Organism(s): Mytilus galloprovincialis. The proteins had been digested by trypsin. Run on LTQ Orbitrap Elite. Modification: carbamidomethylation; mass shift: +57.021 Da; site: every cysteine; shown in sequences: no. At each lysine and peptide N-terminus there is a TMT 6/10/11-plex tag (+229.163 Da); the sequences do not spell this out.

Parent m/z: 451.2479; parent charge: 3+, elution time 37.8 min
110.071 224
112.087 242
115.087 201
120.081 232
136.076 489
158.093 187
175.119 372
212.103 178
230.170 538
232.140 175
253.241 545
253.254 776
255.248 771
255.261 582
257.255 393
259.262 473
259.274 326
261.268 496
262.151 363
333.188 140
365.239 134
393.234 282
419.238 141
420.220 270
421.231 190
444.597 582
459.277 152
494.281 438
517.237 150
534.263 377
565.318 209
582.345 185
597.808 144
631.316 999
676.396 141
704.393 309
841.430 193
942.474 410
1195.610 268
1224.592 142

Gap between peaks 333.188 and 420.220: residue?
The spacing comes out at 87.032. That corresponds to serine (S), residue mass 87.032.

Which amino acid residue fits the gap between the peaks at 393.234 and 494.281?
A difference of 101.047 is observed; it matches threonine (T), residue mass 101.048.

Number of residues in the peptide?
It has 10 residues.

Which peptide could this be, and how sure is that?
#1 YTARPNSTGR - confident, 99%

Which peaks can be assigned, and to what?
112.087	Imm-R-17
136.076	Imm-Y
158.093	y1-17
175.119	y1
230.170	tag ion
232.140	y2
333.188	y3
365.239	a1
393.234	b1
420.220	y4
494.281	b2
517.237	y5-17
534.263	y5
565.318	b3
631.316	y6
704.393	b4-17
841.430	y8-17
942.474	y9-17

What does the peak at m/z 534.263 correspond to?
Peak m/z 534.263 -> y5: the last 5 residues (NSTGR), charge 1+.

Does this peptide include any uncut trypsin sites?
It has none.

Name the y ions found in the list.
y1, y2, y3, y4, y5 and y6.